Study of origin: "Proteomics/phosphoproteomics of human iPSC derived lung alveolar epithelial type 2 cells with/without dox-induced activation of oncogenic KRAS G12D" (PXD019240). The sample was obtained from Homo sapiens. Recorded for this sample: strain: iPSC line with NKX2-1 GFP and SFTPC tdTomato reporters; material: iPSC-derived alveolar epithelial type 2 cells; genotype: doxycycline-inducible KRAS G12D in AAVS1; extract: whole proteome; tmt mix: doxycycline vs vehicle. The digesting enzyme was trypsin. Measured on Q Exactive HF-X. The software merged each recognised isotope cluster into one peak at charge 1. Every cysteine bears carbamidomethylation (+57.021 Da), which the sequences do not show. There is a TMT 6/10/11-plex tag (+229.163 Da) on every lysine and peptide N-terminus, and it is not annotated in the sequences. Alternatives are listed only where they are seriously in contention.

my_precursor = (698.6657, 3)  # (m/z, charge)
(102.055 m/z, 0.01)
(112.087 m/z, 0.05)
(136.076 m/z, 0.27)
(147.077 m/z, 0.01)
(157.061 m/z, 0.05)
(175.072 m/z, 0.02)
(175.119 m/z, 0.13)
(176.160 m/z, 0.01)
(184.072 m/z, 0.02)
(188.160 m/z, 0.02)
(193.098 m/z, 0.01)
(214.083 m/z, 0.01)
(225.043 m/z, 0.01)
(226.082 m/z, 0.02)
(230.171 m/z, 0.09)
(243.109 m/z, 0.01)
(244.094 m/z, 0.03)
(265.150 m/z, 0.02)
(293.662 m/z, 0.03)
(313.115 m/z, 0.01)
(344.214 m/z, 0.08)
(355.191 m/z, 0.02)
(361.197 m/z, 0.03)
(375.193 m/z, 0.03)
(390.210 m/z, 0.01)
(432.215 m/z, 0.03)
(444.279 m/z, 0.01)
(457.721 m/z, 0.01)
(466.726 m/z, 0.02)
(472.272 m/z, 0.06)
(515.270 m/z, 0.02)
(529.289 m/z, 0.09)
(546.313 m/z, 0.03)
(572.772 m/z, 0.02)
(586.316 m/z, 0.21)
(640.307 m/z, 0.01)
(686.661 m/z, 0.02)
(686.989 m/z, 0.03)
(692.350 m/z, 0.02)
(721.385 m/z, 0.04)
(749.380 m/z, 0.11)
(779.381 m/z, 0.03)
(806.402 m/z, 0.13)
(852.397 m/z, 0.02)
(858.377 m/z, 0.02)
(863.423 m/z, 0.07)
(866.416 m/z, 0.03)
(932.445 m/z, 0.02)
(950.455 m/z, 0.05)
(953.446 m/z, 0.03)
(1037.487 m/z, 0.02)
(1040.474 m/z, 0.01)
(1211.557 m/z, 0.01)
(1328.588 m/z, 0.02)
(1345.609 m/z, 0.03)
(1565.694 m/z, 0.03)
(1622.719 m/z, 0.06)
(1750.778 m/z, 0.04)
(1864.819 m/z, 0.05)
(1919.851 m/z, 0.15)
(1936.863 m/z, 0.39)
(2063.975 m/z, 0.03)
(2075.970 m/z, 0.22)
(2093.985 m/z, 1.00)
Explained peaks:
175.119 y1
546.313 y5
355.191 y6²⁺
572.772 y11²⁺
1345.609 y14
1565.694 y16
1622.719 y17
1750.778 y18
344.214 b1
472.272 b2
529.289 b3
586.316 b4
749.380 b5
806.402 b6
863.423 b7
950.455 b8
1037.487 b9
1211.557 b11
692.350 y6-NH3
779.381 y7-NH3
866.416 y8-NH3
953.446 y9-NH3
1040.474 y10-NH3
1328.588 y14-NH3
932.445 b8-H2O
444.279 a2
721.385 a5
2093.985 p
147.077 internal-SS-CO
157.061 internal-SS-H2O
175.072 internal-SS
243.109 internal-QGG
112.087 immonium R-NH3
136.076 immonium Y
230.171 cleaved tag
Proposed peptide: NQGGYGGSSSSSSYGSGR(+14.02)R
How sure: 80%
Neutral mass: 2092.975 Da